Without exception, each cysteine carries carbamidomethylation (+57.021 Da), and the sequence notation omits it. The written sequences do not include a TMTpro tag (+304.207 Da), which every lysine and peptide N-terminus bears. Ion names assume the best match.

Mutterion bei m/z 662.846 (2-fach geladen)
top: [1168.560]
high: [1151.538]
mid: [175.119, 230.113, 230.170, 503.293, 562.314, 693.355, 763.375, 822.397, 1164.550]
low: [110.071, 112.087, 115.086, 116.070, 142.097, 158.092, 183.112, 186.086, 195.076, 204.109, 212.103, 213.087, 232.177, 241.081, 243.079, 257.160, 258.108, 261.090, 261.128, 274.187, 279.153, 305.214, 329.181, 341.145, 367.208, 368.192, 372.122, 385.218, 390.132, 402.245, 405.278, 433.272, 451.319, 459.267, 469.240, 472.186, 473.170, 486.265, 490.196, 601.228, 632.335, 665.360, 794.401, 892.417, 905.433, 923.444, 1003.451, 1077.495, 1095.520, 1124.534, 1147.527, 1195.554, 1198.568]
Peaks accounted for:
  112.087 immonium R-NH3
  158.092 y1-NH3
  175.119 y1
  257.160 y2-NH3
  274.187 y2
  305.214 cleaved tag
  329.181 int. TQV
  372.122 int. EME-H2O
  385.218 y3-NH3
  390.132 int. EME
  402.245 y3
  405.278 a1
  433.272 b1
  486.265 y4-NH3
  490.196 int. METQ
  503.293 y4
  562.314 b2
  632.335 y5
  665.360 a3
  693.355 b3
  763.375 y6
  794.401 a4
  822.397 b4
  892.417 y7
  905.433 b5-H2O
  923.444 b5
What it could be:
1. QEMETQVR | 0.99
Calculated mass: 1323.6777 Da; Protein's organism: Mus musculus; Measured neutral mass: 1323.677 Da; Stretches of unproven order: none

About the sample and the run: Sampled organism(s): Mus musculus. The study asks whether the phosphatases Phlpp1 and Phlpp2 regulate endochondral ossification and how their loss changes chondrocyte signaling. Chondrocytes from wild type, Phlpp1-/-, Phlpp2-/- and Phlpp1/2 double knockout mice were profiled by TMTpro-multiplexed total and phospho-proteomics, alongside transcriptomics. Sample details: material: chondrocytes; extract: total protein (unenriched); fraction: 11. Digestion enzyme: trypsin. Instrument of acquisition: Orbitrap Fusion Lumos.